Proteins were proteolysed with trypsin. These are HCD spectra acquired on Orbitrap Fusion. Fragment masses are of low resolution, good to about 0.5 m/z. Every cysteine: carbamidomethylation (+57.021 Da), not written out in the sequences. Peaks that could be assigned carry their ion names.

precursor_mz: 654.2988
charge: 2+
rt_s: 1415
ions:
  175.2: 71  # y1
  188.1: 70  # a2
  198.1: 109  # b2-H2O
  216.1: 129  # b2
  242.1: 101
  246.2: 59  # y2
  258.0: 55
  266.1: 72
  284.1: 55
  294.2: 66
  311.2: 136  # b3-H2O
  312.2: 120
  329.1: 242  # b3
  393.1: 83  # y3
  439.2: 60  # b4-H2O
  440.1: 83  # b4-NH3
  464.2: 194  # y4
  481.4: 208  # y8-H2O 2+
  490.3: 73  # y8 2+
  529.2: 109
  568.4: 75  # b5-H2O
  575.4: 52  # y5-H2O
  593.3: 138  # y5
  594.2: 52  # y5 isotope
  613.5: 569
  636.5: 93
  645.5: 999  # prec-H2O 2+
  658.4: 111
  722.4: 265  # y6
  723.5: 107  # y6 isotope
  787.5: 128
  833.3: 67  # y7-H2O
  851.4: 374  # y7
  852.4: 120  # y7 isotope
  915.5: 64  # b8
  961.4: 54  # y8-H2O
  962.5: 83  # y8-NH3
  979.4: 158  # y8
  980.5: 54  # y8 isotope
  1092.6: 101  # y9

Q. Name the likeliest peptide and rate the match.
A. QSLQEEEAM(ox)AR
Conf.: 99%
Competing matches: none in contention